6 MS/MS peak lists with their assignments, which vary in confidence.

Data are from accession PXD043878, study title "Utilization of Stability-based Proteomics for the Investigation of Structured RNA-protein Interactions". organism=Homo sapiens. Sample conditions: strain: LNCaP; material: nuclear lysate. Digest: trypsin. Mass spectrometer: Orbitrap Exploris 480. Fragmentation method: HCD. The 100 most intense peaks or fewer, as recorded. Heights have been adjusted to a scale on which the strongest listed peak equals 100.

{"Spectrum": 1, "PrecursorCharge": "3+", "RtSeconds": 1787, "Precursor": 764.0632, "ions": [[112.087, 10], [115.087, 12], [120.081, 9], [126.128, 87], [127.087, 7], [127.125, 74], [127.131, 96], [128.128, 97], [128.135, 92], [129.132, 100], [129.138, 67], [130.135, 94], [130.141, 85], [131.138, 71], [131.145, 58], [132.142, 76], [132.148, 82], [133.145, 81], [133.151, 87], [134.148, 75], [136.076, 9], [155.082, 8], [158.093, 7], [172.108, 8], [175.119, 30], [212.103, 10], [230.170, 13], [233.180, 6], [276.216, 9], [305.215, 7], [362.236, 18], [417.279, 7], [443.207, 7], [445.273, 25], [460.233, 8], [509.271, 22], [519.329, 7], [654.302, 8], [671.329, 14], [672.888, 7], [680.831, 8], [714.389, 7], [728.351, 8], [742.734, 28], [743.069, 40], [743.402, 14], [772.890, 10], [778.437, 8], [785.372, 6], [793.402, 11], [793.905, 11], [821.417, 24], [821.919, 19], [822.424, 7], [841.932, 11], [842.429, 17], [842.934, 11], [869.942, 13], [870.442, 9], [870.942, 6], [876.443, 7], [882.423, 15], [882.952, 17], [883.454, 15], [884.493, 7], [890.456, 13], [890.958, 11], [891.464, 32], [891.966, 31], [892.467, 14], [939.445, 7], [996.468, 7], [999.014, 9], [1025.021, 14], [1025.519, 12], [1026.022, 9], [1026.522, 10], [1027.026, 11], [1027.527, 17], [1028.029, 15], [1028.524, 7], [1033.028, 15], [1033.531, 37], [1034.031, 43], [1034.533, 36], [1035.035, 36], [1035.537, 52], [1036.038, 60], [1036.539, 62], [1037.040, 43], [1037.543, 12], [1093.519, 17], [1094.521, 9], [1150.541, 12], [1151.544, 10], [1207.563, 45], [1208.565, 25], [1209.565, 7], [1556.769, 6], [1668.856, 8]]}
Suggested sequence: (+304.21)-GM(+15.99)PPPLR(+14.02)GGPGGPGGPGGPMGR
Reliability: probable
Taxon: Homo sapiens | Residues the ladder does not order: P3-R7, P16-G18, P19-G21
Matched peaks: 129.132 [reporter ion], 128.128 [reporter ion], 127.131 [reporter ion], 130.135 [reporter ion], 128.135 [reporter ion], 133.151 [reporter ion], 126.128 [reporter ion], 130.141 [reporter ion], 132.148 [reporter ion], 133.145 [reporter ion], 132.142 [reporter ion], 134.148 [reporter ion], 127.125 [reporter ion], 131.138 [reporter ion], 129.138 [reporter ion], 131.145 [reporter ion], 1207.563 [y15], 743.069 [parent-CH4SO+++ M+1], 891.464 [y20++], 891.966 [y20++ M+1], 175.119 [y1], 742.734 [parent-CH4SO+++], 445.273 [b2-CH4SO], 1208.565 [y15 M+1], 509.271 [b2], 362.236 [b1], 1093.519 [y13], 882.952 [y20-NH3++], 883.454 [y20-NH3++ M+1], 882.423 [y10], 892.467 [y20++ M+2], 743.402 [parent-CH4SO+++ M+2], 671.329 [y7], 1150.541 [y14], 112.087 [R-NH3 immonium], 1151.544 [y14 M+1], 212.103 [GGP internal], 1094.521 [y13 M+1], 680.831 [y16-NH3++], 728.351 [y8], 460.233 [y4], 654.302 [y7-NH3], 939.445 [y11], 158.093 [y1-NH3], 305.215 [intact tag], 443.207 [y4-NH3], 1209.565 [y15 M+2], 996.468 [y12], 785.372 [y9]

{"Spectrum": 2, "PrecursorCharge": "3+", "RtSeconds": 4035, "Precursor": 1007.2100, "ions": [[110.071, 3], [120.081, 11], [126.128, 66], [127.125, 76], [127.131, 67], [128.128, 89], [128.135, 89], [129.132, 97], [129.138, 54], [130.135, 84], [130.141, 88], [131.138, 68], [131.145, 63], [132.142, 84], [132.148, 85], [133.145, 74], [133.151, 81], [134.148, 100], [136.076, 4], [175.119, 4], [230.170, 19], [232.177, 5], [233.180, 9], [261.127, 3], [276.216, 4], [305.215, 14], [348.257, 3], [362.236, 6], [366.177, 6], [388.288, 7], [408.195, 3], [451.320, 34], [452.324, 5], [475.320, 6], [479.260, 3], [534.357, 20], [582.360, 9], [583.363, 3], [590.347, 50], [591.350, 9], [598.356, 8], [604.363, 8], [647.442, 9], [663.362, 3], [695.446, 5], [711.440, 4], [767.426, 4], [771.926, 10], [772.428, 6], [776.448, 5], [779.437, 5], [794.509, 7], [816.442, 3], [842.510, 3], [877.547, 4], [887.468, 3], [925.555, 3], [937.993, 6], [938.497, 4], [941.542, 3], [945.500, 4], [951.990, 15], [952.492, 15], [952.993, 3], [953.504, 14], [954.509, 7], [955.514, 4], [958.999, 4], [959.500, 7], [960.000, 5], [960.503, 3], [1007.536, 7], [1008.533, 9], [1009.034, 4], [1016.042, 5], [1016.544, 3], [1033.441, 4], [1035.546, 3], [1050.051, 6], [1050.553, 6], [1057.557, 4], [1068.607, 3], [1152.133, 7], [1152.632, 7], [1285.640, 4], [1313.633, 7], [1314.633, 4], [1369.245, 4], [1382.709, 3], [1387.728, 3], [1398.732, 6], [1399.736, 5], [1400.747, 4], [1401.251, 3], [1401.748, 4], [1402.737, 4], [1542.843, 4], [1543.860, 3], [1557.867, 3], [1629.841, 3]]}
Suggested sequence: (+304.21)-GLEPERIIGATDSSGELM(+15.99)FLMK(+304.21) with an M+1 precursor
Reliability: uncertain
Not ruled out: (+304.21)-GLEPERIIGATDSSGELMFLM(+15.99)K(+304.21) with an M+1 precursor (outside chance)
The peaks do not settle the modification site.
Taxon: Homo sapiens
Matched peaks for the leading candidate: 134.148 [reporter ion], 129.132 [reporter ion], 128.128 [reporter ion], 128.135 [reporter ion], 130.141 [reporter ion], 132.148 [reporter ion], 130.135 [reporter ion], 132.142 [reporter ion], 133.151 [reporter ion], 127.125 [reporter ion], 133.145 [reporter ion], 131.138 [reporter ion], 127.131 [reporter ion], 126.128 [reporter ion], 131.145 [reporter ion], 129.138 [reporter ion], 451.320 [y1], 305.215 [intact tag], 120.081 [F immonium], 582.360 [y2], 598.356 [b8-NH3++], 604.363 [b3], 959.500 [b16++ M+1], 475.320 [b2], 362.236 [b1], 452.324 [y1 M+1], 960.000 [b16++ M+2], 695.446 [y3], 958.999 [b16++], 842.510 [y4], 583.363 [y2 M+1], 925.555 [y5-CH4SO], 408.195 [LM(+15.99)F internal], 960.503 [b16++ M+3]

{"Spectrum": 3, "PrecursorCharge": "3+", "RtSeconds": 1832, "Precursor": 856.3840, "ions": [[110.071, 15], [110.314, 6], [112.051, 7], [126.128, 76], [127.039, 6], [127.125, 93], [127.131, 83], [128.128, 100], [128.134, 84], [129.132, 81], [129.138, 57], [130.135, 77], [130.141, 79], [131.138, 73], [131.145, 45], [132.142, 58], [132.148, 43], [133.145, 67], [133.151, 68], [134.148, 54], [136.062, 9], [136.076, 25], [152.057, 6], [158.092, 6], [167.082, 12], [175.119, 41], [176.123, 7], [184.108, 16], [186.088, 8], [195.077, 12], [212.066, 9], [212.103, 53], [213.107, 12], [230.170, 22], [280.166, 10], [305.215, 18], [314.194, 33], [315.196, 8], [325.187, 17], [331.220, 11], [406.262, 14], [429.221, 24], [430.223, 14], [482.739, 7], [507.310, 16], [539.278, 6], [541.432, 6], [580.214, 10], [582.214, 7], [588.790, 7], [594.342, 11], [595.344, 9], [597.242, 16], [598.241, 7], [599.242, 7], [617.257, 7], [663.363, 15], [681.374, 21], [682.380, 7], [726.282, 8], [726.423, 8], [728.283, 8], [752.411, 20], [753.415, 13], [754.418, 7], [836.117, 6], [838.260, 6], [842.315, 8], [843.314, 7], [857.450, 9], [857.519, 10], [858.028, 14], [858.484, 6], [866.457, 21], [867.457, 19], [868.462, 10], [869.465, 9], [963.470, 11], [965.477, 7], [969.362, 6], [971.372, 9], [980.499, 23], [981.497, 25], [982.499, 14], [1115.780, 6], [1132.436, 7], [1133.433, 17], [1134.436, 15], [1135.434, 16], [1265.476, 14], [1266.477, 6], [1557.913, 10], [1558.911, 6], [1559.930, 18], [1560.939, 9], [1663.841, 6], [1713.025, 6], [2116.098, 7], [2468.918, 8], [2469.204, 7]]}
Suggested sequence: (+304.21)-TTSSANNPNLMYQDEC(+47.98)DRR
Reliability: probable
Taxon: Homo sapiens | Residues the ladder does not order: P8-M11, Q13-D14, C16-D17
Matched peaks: 128.128 [reporter ion], 127.125 [reporter ion], 128.134 [reporter ion], 127.131 [reporter ion], 129.132 [reporter ion], 130.141 [reporter ion], 130.135 [reporter ion], 126.128 [reporter ion], 131.138 [reporter ion], 133.151 [reporter ion], 133.145 [reporter ion], 132.142 [reporter ion], 129.138 [reporter ion], 134.148 [reporter ion], 131.145 [reporter ion], 132.148 [reporter ion], 175.119 [y1], 314.194 [y2-NH3], 136.076 [Y immonium], 981.497 [b7 M+1], 429.221 [y3-NH3], 980.499 [b7], 866.457 [b6], 681.374 [b4], 752.411 [b5], 867.457 [b6 M+1], 305.215 [intact tag], 325.187 [PNL internal], 597.242 [y4], 507.310 [b2], 663.363 [b4-H2O], 430.223 [y3-NH3 M+1], 982.499 [b7 M+2], 406.262 [b1], 753.415 [b5 M+1], 331.220 [y2], 963.470 [b7-NH3], 594.342 [b3], 580.214 [y4-NH3], 868.462 [b6 M+2], 595.344 [b3 M+1], 869.465 [b6 M+3], 726.282 [y5], 315.196 [y2-NH3 M+1], 682.380 [b4 M+1], 1132.436 [y8], 176.123 [y1 M+1], 754.418 [b5 M+2], 598.241 [y4 M+1], 158.092 [y1-NH3], 969.362 [y7]

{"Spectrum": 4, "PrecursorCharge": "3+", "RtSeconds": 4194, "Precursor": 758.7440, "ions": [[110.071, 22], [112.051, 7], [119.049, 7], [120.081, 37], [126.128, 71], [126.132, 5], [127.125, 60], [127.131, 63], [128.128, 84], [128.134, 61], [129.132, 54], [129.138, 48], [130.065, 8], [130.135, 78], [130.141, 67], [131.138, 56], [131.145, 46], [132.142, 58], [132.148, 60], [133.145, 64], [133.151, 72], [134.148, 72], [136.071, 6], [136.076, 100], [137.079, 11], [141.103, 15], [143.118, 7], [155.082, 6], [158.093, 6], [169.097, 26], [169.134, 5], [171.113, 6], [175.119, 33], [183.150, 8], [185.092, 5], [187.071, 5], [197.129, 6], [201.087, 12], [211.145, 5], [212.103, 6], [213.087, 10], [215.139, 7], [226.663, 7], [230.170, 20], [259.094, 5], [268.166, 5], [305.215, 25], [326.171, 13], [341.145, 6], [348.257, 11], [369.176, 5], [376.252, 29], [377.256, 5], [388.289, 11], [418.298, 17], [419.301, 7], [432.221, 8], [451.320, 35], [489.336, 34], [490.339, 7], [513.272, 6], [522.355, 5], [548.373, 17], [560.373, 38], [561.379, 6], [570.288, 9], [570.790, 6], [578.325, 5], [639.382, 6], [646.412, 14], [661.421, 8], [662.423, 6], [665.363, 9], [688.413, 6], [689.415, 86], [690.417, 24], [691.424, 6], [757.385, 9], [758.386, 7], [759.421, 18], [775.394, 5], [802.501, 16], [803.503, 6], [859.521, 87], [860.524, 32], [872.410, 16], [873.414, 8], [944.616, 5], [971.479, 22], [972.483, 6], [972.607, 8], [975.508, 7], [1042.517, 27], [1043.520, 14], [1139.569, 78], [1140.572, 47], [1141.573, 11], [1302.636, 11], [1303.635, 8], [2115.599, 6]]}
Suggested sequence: (+304.21)-AIAELGIYPAVD(-18.01)PLDSTSR
Reliability: uncertain
Not ruled out: (+304.21)-AIAELGIYPAVDPLDST(-18.01)SR (outside chance); (+304.21)-AIAELGIYPAVDPLDS(-18.01)TSR (outside chance); (+304.21)-AIAELGIYPAVDPLDSTS(-18.01)R (outside chance)
The peaks do not settle the modification site.
Taxon: Homo sapiens
Matched peaks for the leading candidate: 136.076 [Y immonium], 859.521 [b6], 689.415 [b4], 128.128 [reporter ion], 1139.569 [y11], 130.135 [reporter ion], 133.151 [reporter ion], 134.148 [reporter ion], 126.128 [reporter ion], 130.141 [reporter ion], 133.145 [reporter ion], 127.131 [reporter ion], 128.134 [reporter ion], 127.125 [reporter ion], 132.148 [reporter ion], 132.142 [reporter ion], 131.138 [reporter ion], 129.132 [reporter ion], 129.138 [reporter ion], 1140.572 [y11 M+1], 131.145 [reporter ion], 560.373 [b3], 489.336 [b2], 175.119 [y1], 860.524 [b6 M+1], 376.252 [b1], 1042.517 [y10], 169.097 [PA internal], 305.215 [intact tag], 690.417 [b4 M+1], 971.479 [y9], 872.410 [y8], 802.501 [b5], 141.103 [PA-CO internal], 1043.520 [y10 M+1], 326.171 [PLD internal], 201.087 [AE internal], 1141.573 [y11 M+2], 137.079 [Y immonium M+1], 348.257 [a1], 1302.636 [y12], 570.288 [y11++], 661.421 [a4], 873.414 [y8 M+1], 432.221 [y4-H2O], 972.607 [b7], 1303.635 [y12 M+1], 183.150 [PL-CO internal], 490.339 [b2 M+1], 143.118 [LG-CO internal], 662.423 [a4 M+1], 972.483 [y9 M+1], 171.113 [LG internal], 158.093 [y1-NH3], 803.503 [b5 M+1], 570.790 [y11++ M+1], 691.424 [b4 M+2], 561.379 [b3 M+1], 377.256 [b1 M+1], 944.616 [a7], 775.394 [y7], 268.166 [PAV internal], 126.132 [reporter ion], 211.145 [PL internal]

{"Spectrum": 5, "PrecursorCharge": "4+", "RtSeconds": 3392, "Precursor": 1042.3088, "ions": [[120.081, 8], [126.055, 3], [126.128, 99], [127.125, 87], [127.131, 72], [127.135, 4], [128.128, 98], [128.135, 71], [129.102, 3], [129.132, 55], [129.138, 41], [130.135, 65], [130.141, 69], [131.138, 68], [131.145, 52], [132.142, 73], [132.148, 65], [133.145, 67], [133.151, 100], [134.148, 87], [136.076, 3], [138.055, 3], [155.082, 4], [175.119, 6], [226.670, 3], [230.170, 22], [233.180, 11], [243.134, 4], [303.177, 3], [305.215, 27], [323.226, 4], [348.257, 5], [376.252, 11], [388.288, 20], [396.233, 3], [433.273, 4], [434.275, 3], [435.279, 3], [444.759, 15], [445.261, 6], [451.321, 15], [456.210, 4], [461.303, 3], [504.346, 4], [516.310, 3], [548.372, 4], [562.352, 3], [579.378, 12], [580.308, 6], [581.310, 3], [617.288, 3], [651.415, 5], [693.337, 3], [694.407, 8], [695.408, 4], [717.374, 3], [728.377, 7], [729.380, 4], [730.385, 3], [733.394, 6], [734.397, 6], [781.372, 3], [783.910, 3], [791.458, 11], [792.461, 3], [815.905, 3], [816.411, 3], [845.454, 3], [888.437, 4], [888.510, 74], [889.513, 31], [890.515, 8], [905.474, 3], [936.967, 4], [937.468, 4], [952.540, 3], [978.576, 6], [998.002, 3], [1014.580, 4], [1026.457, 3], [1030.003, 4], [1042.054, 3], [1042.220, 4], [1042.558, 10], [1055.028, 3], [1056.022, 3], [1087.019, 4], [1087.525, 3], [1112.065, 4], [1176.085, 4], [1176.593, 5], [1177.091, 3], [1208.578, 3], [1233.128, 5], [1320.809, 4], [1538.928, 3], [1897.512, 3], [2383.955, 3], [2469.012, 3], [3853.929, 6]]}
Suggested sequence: (+304.21)-AM(+15.99)EEMNGK(+304.21)DLEGENIEIVFAK(+304.21)PPDQK(+304.21) with an M+1 precursor
Reliability: favoured
Not ruled out: (+304.21)-AMEEM(+15.99)NGK(+304.21)DLEGENIEIVFAK(+304.21)PPDQK(+304.21) with an M+1 precursor (outside chance)
The peaks do not settle the modification site.
Taxon: Homo sapiens
Matched peaks for the leading candidate: 133.151 [reporter ion], 126.128 [reporter ion], 128.128 [reporter ion], 134.148 [reporter ion], 127.125 [reporter ion], 888.510 [y5], 132.142 [reporter ion], 127.131 [reporter ion], 128.135 [reporter ion], 130.141 [reporter ion], 131.138 [reporter ion], 133.145 [reporter ion], 130.135 [reporter ion], 132.148 [reporter ion], 129.132 [reporter ion], 131.145 [reporter ion], 129.138 [reporter ion], 889.513 [y5 M+1], 305.215 [intact tag], 444.759 [y5++], 451.321 [y1], 579.378 [y2], 791.458 [y4], 376.252 [b1], 120.081 [F immonium], 890.515 [y5 M+2], 694.407 [y3], 445.261 [y5++ M+1], 651.415 [FAK(+304.21) internal], 348.257 [a1], 1320.809 [y6], 127.135 [reporter ion], 937.468 [b11++ M+1], 695.408 [y3 M+1], 1087.019 [b14++], 936.967 [b11++], 1030.003 [b13++], 792.461 [y4 M+1], 1026.457 [b6], 1538.928 [y8], 815.905 [b9++], 1087.525 [b14++ M+1], 717.374 [b4-CH4SO], 816.411 [b9++ M+1], 396.233 [y4++], 781.372 [b4], 562.352 [y2-NH3]

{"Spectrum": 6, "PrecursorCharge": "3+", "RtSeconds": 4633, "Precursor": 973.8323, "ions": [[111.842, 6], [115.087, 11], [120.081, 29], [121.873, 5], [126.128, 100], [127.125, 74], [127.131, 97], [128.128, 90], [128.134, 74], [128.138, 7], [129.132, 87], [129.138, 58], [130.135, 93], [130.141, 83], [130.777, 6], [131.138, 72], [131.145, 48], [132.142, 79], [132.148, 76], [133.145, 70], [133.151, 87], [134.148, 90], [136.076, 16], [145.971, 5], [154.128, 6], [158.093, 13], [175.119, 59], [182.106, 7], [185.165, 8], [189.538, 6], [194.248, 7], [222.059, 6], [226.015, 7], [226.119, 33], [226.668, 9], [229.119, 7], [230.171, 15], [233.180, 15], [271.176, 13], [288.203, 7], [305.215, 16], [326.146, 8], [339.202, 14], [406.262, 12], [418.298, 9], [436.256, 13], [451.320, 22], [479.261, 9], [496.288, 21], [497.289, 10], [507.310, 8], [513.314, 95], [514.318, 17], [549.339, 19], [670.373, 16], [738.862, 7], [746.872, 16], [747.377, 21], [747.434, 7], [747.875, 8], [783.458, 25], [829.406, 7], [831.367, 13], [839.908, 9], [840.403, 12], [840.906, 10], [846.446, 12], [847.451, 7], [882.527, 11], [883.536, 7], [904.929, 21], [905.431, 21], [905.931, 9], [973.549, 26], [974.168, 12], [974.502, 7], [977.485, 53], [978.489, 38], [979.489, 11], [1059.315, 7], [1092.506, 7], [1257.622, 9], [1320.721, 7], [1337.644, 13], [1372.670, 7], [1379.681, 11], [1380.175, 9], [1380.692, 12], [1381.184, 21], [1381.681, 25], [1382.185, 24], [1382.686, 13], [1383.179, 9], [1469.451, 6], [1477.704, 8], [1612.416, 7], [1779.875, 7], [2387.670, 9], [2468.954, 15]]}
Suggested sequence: (+304.21)-TTYLVLDEADRMLDMGFEPQIR with an M+2 precursor
Reliability: secure
Taxon: Homo sapiens | Residues the ladder does not order: L6-E8, A9-D10, R11-L13, G16-E18, P19-Q20
Matched peaks: 126.128 [reporter ion], 127.131 [reporter ion], 513.314 [y4], 130.135 [reporter ion], 134.148 [reporter ion], 128.128 [reporter ion], 129.132 [reporter ion], 133.151 [reporter ion], 130.141 [reporter ion], 132.142 [reporter ion], 132.148 [reporter ion], 127.125 [reporter ion], 128.134 [reporter ion], 131.138 [reporter ion], 133.145 [reporter ion], 175.119 [y1], 129.138 [reporter ion], 977.485 [y8], 131.145 [reporter ion], 978.489 [y8 M+1], 226.119 [PQ internal], 120.081 [F immonium], 783.458 [b4], 496.288 [y4-NH3], 747.377 [y12++ M+1], 514.318 [y4 M+1], 670.373 [b3], 746.872 [y12++], 305.215 [intact tag], 136.076 [Y immonium], 339.202 [PQI internal], 271.176 [y2-NH3], 158.093 [y1-NH3], 846.446 [y7], 406.262 [b1], 840.403 [y14++ M+1], 979.489 [y8 M+2], 882.527 [b5], 840.906 [y14++ M+2], 497.289 [y4-NH3 M+1], 839.908 [y14++], 507.310 [b2], 747.875 [y12++ M+2], 229.119 [LD internal], 288.203 [y2], 1092.506 [y9], 847.451 [y7 M+1], 883.536 [b5 M+1], 128.138 [reporter ion]